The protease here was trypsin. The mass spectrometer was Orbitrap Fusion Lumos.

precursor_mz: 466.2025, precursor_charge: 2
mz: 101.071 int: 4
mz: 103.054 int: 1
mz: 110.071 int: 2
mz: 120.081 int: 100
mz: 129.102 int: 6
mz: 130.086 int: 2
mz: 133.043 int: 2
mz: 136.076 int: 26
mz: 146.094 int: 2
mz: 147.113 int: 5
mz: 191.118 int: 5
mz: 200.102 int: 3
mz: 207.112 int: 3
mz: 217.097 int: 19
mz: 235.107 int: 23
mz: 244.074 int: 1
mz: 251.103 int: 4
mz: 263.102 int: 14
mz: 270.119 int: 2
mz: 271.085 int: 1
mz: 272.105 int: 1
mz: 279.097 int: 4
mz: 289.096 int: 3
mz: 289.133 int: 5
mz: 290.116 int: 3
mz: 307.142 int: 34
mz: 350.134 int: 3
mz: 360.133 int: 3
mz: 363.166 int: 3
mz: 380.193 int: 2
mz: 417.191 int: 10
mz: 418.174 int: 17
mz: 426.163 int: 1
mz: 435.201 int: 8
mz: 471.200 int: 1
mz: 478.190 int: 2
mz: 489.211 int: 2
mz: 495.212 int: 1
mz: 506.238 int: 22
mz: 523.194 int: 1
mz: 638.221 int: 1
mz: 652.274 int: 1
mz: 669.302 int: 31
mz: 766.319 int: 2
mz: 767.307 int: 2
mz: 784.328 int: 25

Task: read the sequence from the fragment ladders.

Taking the precursor at m/z 466.2025 with its charge of 2+, we get a neutral mass of 930.390 Da.

y series read C-terminus first; origin at water plus a proton (19.018):
y1 147.113: +128.095 = K
y2 307.142: +160.029 = C(+57.02)
y3 435.201: +128.059 = Q
y4 506.238: +71.037 = A
y5 669.302: +163.064 = Y
y6 784.328: +115.026 = D
Mass difference, last y ion to MH+: 147.07 = F

The b ladder begins at 1.007 (a proton) and is read from the N-terminus:
b2 263.102: +262.095 = a gap that fits D + F, or M + M (order open)
b3 426.163: +163.061 = Y

FDYAQC[Carbamidomethyl]K, calculated mass 930.391 Da, is the peptide that was matched.

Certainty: 99%
Peak assignments: 147.113 y1, 307.142 y2, 435.201 y3, 506.238 y4, 669.302 y5, 784.328 y6, 263.102 b2, 426.163 b3, 129.102 y1-H2O, 130.086 y1-NH3, 289.133 y2-H2O, 290.116 y2-NH3, 417.191 y3-H2O, 418.174 y3-NH3, 489.211 y4-NH3, 652.274 y5-NH3, 766.319 y6-H2O, 767.307 y6-NH3, 235.107 a2, 200.102 int(AQ), 251.103 int(DY-CO), 279.097 int(DY), 289.096 int(QC[Carbamidomethyl]), 350.134 int(DYA), 360.133 int(AQC[Carbamidomethyl]), 363.166 int(YAQ), 478.190 int(DYAQ), 523.194 int(YAQC[Carbamidomethyl]), 101.071 Imm-Q, 120.081 Imm-F, 133.043 Imm-C(cam), 136.076 Imm-Y